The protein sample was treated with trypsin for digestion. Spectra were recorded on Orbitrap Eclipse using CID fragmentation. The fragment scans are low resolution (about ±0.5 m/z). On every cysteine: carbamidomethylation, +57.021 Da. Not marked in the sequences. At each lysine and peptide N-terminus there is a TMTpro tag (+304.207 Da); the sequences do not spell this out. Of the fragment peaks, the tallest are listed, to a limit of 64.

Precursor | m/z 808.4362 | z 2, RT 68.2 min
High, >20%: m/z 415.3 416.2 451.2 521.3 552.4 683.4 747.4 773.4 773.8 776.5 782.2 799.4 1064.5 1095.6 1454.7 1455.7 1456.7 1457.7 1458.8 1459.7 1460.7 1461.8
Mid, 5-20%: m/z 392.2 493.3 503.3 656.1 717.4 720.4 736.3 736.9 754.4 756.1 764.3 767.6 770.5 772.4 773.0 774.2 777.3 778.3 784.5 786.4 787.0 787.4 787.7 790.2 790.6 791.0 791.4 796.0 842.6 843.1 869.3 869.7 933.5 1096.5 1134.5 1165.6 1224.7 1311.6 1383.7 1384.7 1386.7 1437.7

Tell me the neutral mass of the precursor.
A neutral mass of 1614.858 Da follows from (m/z − 1.00728) × 2.

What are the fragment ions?
b(1)	392.2
y(1)	451.2
a(2)	493.3
b(2)-18	503.3
b(2)	521.3
y(2)	552.4
y(3)	683.4
b(4)	747.4
parent-18^2+	799.4
b(5)	933.5
b(6)	1064.5
y(6)	1095.6
y(6) M+1	1096.5
b(7)	1165.6
y(7)	1224.7

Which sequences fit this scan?
SEPEWMTK
Probability: 99%